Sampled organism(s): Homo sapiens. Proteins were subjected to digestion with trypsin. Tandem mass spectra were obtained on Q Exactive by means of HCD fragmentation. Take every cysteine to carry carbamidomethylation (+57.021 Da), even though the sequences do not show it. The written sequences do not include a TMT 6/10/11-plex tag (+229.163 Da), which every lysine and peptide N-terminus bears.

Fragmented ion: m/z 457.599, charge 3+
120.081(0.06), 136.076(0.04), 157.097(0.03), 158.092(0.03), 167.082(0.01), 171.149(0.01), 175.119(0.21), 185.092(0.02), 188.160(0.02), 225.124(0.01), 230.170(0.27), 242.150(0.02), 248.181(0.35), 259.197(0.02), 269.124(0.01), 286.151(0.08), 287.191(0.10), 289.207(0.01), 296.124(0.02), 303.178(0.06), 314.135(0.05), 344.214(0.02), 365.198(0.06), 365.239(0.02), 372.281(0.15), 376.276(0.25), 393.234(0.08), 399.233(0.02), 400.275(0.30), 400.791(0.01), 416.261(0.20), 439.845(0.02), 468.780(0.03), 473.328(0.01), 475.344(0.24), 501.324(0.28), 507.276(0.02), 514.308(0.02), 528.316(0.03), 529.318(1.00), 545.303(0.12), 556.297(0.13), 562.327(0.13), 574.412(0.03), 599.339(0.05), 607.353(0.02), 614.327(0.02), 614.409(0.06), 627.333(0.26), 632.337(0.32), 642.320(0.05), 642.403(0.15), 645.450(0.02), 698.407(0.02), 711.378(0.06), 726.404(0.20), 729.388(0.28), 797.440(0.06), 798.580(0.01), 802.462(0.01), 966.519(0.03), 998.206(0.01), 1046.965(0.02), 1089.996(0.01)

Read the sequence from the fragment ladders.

Precursor neutral mass is 1369.775 Da (m/z 457.599, charge state 3+).

With water plus a proton (19.018) as the starting point, the y ladder from the C-terminus reads:
y1 175.119: +156.101 = R
y2 303.178: +128.059 = Q
y3 416.261: +113.083 = L/I
y4 545.303: +129.042 = E
y5 632.337: +87.034 = S
y6 729.388: +97.051 = P
Step from the last y ion to MH+: 641.39 = residues not identified by this step

The b series is read from the N-terminus and starts from a proton (1.007):
b1 287.191: +286.184 = G with the terminal +229.16
b2 400.275: +113.084 = L/I
b3 529.318: +129.043 = E
b4 642.403: +113.085 = L/I

We match the spectrum to GLELPSEIQR, calculated mass 1369.777 Da. The mass differences alone cannot distinguish L from I.

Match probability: 99%
What each peak is: [(157.097, "int. PS-CO"), (158.092, "y1-NH3"), (167.082, "int. PS-H2O"), (175.119, "y1"), (185.092, "int. PS"), (230.170, "tag ion"), (242.150, "int. IQ"), (259.197, "a1"), (286.151, "y2-NH3"), (287.191, "b1"), (296.124, "int. PSE-H2O"), (303.178, "y2"), (314.135, "int. PSE"), (365.198, "y6²⁺"), (372.281, "a2"), (399.233, "y3-NH3"), (400.275, "b2"), (416.261, "y3"), (501.324, "a3"), (529.318, "b3"), (545.303, "y4"), (614.327, "y5-H2O"), (614.409, "a4"), (632.337, "y5"), (642.403, "b4"), (711.378, "y6-H2O"), (729.388, "y6")]